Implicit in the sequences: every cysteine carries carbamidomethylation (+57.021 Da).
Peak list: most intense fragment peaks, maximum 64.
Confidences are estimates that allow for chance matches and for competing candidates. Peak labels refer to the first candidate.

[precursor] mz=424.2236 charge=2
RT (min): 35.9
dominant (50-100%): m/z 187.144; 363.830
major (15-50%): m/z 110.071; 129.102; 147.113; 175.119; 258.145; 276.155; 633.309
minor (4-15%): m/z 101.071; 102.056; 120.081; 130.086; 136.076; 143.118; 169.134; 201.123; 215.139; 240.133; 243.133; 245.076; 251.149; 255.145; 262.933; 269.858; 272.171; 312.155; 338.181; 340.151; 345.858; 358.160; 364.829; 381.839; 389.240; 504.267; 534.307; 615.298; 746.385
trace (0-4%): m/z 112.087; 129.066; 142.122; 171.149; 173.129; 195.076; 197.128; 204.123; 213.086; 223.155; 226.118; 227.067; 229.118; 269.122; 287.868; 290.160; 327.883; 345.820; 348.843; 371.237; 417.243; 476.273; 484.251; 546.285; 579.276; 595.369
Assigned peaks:
* 187.144 = a2
* 633.309 = y5
* 129.102 = y1-H2O
* 258.145 = y2-H2O
* 147.113 = y1
* 276.155 = y2
* 358.160 = internal-LED
* 215.139 = b2
* 245.076 = internal-ED
* 130.086 = y1-NH3
* 389.240 = y3
* 615.298 = y5-H2O
* 504.267 = y4
* 102.056 = Imm-E
* 243.133 = internal-LE
* 340.151 = internal-LED-H2O
* 201.123 = internal-DI-CO
* 197.128 = b2-H2O
* 229.118 = internal-DI
* 227.067 = internal-ED-H2O
Call: TLEDIEK [50%]; or TLEDLEK [50%]
Leucine and isoleucine cannot be told apart here.
Observed mass: 846.433 Da

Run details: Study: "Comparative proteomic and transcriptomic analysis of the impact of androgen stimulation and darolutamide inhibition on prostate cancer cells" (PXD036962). Taxonomy: Homo sapiens. Androgen-sensitive VCaP prostate cancer cells were stimulated with the synthetic androgen R1881 and treated with the AR antagonist darolutamide, and profiled by label-free proteomics at two time points. The study compares protein responses with transcript responses to androgen stimulation and AR inhibition. VCaP cells lysed in 5% SDS, trypsin digestion (S-trap), high-pH reverse phase fractionation into 6 fractions, 2 h nanoLC-MS/MS on Q Exactive Plus, label-free quantification with MaxQuant. Digested with trypsin. Instrument: Q Exactive Plus; fragmentation: HCD.